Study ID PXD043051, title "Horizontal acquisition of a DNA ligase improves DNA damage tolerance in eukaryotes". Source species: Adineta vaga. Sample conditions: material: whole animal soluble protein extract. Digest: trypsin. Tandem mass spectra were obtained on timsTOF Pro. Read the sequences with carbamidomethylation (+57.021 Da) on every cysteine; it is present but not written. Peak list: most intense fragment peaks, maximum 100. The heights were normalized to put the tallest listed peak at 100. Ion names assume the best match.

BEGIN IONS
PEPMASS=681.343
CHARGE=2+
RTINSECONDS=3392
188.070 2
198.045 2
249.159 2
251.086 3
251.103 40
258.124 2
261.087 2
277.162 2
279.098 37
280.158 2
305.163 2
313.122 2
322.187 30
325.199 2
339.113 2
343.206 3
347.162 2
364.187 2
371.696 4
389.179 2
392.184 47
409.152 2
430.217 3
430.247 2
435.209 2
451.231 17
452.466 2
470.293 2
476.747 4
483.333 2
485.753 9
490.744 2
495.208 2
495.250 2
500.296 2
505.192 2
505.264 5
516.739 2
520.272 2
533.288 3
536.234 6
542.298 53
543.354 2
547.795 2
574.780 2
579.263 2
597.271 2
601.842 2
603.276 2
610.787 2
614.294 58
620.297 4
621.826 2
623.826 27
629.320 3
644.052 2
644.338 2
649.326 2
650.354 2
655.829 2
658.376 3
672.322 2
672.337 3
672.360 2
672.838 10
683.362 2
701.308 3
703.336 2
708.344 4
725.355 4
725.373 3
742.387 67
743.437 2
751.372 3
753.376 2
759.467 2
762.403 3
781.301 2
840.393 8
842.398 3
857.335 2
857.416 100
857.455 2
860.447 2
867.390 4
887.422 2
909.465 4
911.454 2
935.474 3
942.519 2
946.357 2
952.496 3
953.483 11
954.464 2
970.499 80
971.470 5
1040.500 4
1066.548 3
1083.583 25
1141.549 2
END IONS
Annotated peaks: y2 +FR 322.19, y3 +E 451.23, y4 +Y 614.29, y5 +K 742.39, y5(2+) 371.70, y6 +D 857.42, y7 +L 970.50, y7(2+) 485.75, y8 +L 1083.58, y8(2+) 542.30, y9(2+) +Y 623.83, b2 +DY 279.10, b3 +L 392.18, b4 +L 505.26, b5 +D 620.30, b7 +KY 911.45, b8 +E 1040.50, y2-NH3 305.16, y4-NH3 597.27, y5-NH3 725.36, y6-NH3 840.39, y7-H2O 952.50, y7-NH3 953.48, y7-H2O(2+) 476.75, y8-NH3 1066.55, y8-H2O(2+) 533.29, b2-H2O 261.09, a2 251.10, a3 364.19, p-H2O(2+) 672.34, p-NH3(2+) 672.84, DKYE internal 536.23
ID: DYLLDKYEFR, confident
Mods: none
Formula: C64H92N14O19
Theoretical neutral mass: 1360.6663 Da
Cleavages seen: 8 of 9
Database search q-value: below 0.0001
Observed mass: 1360.671 Da
Residues whose order the peaks leave open: F9-R10